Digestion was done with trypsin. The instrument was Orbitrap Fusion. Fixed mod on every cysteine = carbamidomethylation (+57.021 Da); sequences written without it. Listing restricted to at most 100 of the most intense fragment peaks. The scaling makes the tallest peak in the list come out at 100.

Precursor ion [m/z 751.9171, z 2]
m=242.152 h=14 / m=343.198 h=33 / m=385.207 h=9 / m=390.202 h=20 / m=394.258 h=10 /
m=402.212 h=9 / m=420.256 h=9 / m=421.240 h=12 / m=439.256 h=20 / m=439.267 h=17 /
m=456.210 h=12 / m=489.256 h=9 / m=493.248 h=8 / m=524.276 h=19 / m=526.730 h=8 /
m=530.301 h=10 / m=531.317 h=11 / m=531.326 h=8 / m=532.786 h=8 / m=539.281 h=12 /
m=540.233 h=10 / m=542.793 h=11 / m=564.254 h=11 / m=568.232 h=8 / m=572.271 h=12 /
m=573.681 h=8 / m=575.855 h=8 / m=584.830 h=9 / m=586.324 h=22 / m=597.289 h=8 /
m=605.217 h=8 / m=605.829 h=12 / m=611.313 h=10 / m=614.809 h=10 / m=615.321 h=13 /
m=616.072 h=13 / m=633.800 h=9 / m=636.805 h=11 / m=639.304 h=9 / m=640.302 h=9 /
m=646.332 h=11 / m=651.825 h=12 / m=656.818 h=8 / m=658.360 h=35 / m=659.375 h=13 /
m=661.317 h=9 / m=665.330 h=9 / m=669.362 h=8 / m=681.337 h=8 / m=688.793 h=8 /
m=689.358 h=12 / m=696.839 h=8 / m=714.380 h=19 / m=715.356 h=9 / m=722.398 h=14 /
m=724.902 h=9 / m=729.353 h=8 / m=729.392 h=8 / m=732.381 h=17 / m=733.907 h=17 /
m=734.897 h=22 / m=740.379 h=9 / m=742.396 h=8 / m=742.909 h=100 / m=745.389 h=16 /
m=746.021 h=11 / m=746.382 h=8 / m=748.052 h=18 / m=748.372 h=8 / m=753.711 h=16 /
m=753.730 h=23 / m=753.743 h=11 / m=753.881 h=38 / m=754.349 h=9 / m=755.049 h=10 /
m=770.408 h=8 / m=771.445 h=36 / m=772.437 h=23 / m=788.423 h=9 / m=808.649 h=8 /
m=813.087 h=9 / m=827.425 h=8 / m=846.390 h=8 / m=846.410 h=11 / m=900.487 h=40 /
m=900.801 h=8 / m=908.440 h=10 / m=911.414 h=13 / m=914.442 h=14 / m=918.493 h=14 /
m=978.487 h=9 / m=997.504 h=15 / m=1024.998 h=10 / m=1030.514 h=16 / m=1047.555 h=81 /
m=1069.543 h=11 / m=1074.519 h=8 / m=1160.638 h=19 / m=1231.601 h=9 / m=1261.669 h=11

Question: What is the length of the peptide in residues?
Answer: Number of residues: 12.

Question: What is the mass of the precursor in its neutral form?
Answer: 1501.820 Da [(m/z − 1.00728) × 2].

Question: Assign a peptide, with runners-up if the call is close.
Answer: QLTIFELQNQLR
Confidence: 99%

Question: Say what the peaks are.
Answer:
742.909 → p-H2O 2+
1047.555 → y_8
900.487 → y_7
771.445 → y_6
658.360 → y_5
343.198 → b_3
586.324 → b_5-NH3
439.256 → b_4-NH3
390.202 → internal IFE
524.276 → y_8 2+
714.380 → b_6-H2O
1160.638 → y_9
732.381 → b_6
1030.514 → y_8-NH3
242.152 → b_2
1261.669 → y_10
530.301 → y_4
715.356 → b_6-NH3